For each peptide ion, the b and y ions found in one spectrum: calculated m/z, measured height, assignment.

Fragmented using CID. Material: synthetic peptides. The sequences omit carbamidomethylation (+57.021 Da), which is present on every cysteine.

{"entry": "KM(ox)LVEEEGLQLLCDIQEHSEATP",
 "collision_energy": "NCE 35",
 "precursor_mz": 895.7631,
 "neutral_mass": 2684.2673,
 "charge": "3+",
 "mz_array": [488.29,587.29,643.84,700.38,756.85,770.33,780.39,820.88,837.91,875.42,877.42,958.48,1023.00,1045.52,1091.53,1199.57,1235.09,1285.61,1286.67],
 "intensity_array": [16,16,62,78,31,16,47,47,47,62,94,78,16,16,62,265,484,999,671],
 "label": ["b4","b10++","b11++","b12++","y13++","y7","b13++","y14++","b14++","b7","y15++","b16++","b17++","b9","b18++","b20++","b21++","b22++","b11"]}

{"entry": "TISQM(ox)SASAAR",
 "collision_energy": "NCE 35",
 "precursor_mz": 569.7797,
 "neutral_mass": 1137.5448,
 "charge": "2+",
 "mz_array": [175.12,215.14,246.16,302.17,317.19,355.17,404.23,419.20,430.23,462.71,475.26,519.26,562.29,709.33,735.33,822.37,837.39,924.42,964.44],
 "intensity_array": [30,80,30,20,40,10,120,40,30,999,60,40,90,170,20,20,50,579,40],
 "label": ["y1","b2","y2","b3","y3","y7++","y4","y8++","b4","y9++","y5","y10++","y6","y7","b7","b8","y8","y9","b10"]}

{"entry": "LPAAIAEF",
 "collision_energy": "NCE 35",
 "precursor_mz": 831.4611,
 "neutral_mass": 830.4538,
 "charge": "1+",
 "mz_array": [282.18,353.22,366.17,466.30,479.25,537.34,550.29,621.32,666.38,718.38],
 "intensity_array": [40,330,20,430,20,440,60,60,999,80],
 "label": ["b3","b4","y3","b5","y4","b6","y5","y6","b7","y7"]}

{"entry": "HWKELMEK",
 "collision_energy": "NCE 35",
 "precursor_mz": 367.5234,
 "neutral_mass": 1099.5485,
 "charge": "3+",
 "mz_array": [147.11,204.10,226.62,260.64,276.16,291.15,324.15,325.16,347.69,389.21,407.20,413.21,452.24,477.73,482.25,520.28,581.28,649.32,694.37,777.42,825.41],
 "intensity_array": [330,60,100,150,200,460,480,110,579,350,679,190,260,440,999,549,60,170,80,40,20],
 "label": ["y1","y3++","b3++","y4++","y2","b4++","b2","y5++","b5++","y6++","y3","b6++","b3","b7++","y7++","y4","b4","y5","b5","y6","b6"]}

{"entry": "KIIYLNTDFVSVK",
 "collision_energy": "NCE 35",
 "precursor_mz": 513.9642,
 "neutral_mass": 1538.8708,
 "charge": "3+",
 "mz_array": [333.21,355.27,398.22,423.76,432.28,455.24,481.27,518.33,579.35,631.42,694.38,697.39,745.46],
 "intensity_array": [333,333,333,666,666,999,999,333,999,999,666,999,333],
 "label": ["y3","b3","y7++","b7++","y4","y8++","b8++","b4","y5","b5","y6","b12++","b6"]}

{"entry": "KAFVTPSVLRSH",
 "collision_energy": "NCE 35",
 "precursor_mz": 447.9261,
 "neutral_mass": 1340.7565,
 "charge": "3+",
 "mz_array": [156.08,200.14,243.11,256.65,306.18,347.21,349.70,366.21,398.23,399.21,415.74,498.29,512.29,547.32,550.33,571.82,593.85,607.34,611.36,698.39,731.41,795.45,830.48,896.49,995.56],
 "intensity_array": [60,40,40,90,110,20,30,30,669,200,10,150,480,180,70,490,210,999,150,120,100,320,50,60,20],
 "label": ["y1","b2","y2","y4++","y5++","b3","y6++","b7++","y7++","y3","b8++","y9++","y4","b5","b10++","y10++","b11++","y11++","y5","y6","b7","y7","b8","y8","y9"]}